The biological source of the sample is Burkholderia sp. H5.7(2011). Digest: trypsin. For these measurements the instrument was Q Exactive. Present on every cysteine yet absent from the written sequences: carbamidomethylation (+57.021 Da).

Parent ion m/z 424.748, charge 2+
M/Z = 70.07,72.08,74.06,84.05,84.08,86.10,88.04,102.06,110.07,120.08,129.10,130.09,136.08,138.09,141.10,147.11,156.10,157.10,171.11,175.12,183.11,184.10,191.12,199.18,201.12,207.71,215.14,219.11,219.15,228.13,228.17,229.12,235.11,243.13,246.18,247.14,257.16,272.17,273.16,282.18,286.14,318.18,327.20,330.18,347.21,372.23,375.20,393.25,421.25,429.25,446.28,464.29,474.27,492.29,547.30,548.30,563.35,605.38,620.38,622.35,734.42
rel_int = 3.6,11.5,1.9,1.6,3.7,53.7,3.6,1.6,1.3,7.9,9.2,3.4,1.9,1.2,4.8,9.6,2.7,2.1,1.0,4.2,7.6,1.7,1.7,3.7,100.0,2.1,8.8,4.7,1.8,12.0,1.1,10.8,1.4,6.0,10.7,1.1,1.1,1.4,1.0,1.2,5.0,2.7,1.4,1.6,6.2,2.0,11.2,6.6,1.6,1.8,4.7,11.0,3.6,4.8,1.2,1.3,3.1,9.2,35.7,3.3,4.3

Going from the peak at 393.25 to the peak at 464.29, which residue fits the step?
A residue mass of 71.04, that of alanine (A), matches the observed gap of 71.04.

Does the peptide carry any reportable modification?
Negative.

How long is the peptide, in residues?
Residues: 8.

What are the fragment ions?
147.11: y1 +K
246.18: y2 +V
393.25: y3 +F
464.29: y4 +A
563.35: y5 +V
282.18: y5²⁺
620.38: y6 +G
229.12: b2 +DL
286.14: b3 +G
129.10: y1-H2O
130.09: y1-NH3
228.17: y2-H2O
446.28: y4-H2O
88.04: a1
201.12: a2
157.10: int GV
171.11: int LG
191.12: int AF-CO
219.11: int AF
219.15: int FV-CO
228.13: int GVA
247.14: int FV
318.18: int VAF
375.20: int GVAF
72.08: V immonium
84.08: K-NH3 immonium
86.10: L/I immonium
120.08: F immonium

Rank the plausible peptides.
1) DLGVAFVK [secure]

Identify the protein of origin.
Deoxyribose-phosphate aldolase (deoC, A0AAX2RBU9, Burkholderia cepacia), residues 149 to 156 (shared; other genes: 1).